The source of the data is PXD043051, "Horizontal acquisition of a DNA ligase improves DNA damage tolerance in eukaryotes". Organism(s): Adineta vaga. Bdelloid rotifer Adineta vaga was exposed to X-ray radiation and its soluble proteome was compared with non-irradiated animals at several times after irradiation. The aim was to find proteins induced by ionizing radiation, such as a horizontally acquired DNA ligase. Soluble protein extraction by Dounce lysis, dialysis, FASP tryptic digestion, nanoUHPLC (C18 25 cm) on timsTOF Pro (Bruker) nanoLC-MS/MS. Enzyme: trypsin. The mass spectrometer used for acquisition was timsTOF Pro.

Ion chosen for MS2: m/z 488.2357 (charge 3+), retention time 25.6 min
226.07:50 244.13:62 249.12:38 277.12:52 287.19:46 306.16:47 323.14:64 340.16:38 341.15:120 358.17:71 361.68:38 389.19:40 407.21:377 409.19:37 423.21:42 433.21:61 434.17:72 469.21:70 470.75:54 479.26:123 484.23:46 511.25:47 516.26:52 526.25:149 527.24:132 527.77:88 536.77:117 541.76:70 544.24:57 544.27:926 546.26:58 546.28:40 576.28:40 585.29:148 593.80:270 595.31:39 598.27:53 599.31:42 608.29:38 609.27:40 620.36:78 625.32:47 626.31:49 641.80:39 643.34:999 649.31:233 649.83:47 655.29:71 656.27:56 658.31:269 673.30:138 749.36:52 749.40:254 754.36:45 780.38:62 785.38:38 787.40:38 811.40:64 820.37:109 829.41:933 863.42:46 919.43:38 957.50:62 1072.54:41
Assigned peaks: 244.13 [internal DK], 249.12 [a2+], 277.12 [b2+], 306.16 [y2+], 389.19 [y3-H2O+], 407.21 [y3+], 423.21 [internal WVH], 470.75 [y7-NH3++], 479.26 [y7++], 527.24 [y4-NH3+], 527.77 [y8-H2O++], 536.77 [y8++], 544.27 [y4+], 585.29 [y9-NH3++], 593.80 [y9++], 625.32 [y5-H2O+], 626.31 [y5-NH3+], 643.34 [y5+], 649.31 [y10-H2O++], 658.31 [y10++], 811.40 [y6-H2O+], 820.37 [b6+], 829.41 [y6+], 919.43 [b7+], 957.50 [y7+], 1072.54 [y8+]
Best hit: FENDKWVHTMR, secure
Elemental formula: C65H95N19O18S
Monoisotopic mass: 1461.6823 Da
Precursor error: +2.0 ppm
Explained intensity: 69%
Backbone bonds with an ion: 9 of 10